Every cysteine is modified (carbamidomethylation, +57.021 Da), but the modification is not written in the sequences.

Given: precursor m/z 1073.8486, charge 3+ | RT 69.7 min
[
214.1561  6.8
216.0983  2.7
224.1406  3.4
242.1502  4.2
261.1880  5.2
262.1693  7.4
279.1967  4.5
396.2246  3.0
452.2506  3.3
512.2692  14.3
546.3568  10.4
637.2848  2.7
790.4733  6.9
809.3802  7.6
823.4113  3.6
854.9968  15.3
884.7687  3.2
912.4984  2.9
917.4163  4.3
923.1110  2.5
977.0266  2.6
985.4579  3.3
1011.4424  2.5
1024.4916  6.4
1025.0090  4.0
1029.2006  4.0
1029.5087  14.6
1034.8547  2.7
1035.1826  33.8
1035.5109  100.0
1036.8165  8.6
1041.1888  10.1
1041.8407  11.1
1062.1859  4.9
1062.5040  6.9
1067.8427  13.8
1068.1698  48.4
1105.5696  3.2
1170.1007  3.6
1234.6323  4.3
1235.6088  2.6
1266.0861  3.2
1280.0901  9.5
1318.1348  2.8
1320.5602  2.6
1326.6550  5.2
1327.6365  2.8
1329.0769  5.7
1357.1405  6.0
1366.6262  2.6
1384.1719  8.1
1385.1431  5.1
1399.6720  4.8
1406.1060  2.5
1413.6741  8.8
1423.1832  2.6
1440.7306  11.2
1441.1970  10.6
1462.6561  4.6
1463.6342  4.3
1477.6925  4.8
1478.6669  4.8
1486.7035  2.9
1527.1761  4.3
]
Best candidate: QLLDS[+79.9663]DEEQEEDEGR[+6.0201]NR[+6.0201]APELGAPGIQK[+4.0251]
P(correct): 0.90
Competing matches: none in contention
Mods: phosphorylation on S5, a heavy SILAC label on R15, a heavy SILAC label on R17 and a SILAC label on K28 | Elemental formula: C116[13C]12H204[2H]4N39O55P | Calculated monoisotopic mass: 3218.5069 Da | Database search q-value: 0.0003 | From protein: Protein timeless homolog (TIMELESS, Q9UNS1) | Location: 1169-1196 | Species: Homo sapiens | Observed mass: 3218.524 Da
Fragment assignments: 1068.1698 -> p-NH3^3+; 854.9968 -> y16^2+; 1067.8427 -> p-H2O^3+; 546.3568 -> y5; 1041.1888 -> p-H3PO4^3+; 1384.1719 -> y25-H3PO4^2+; 262.1693 -> y2-NH3; 790.4733 -> y15^2+; 214.1561 -> a2; 1329.0769 -> b23-NH3^2+; 261.1880 -> y2-H2O; 1326.6550 -> y24-H3PO4^2+; 1462.6561 -> b26-NH3^2+; 279.1967 -> y2; 1234.6323 -> y22^2+; 242.1502 -> b2; 1170.1007 -> y21^2+; 224.1406 -> b2-H2O; 452.2506 -> b4-H2O; 1105.5696 -> y20^2+; 396.2246 -> int(PGIQ); 912.4984 -> y17^2+; 977.0266 -> y18^2+; 1366.6262 -> y24-H2O^2+; 1406.1060 -> b25-NH3^2+

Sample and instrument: Biological source: Homo sapiens. Experimental condition: strain: Jurkat (CD22BBz CAR clone) co-incubated with NALM6; material: cells; time: 15 min co-incubation; extract: phosphopeptides (TiO2 and Fe-NTA enrichment); fraction: high pH fraction 11. The protein sample was treated with trypsin for digestion. How were the spectra acquired? On Q Exactive HF-X, using HCD.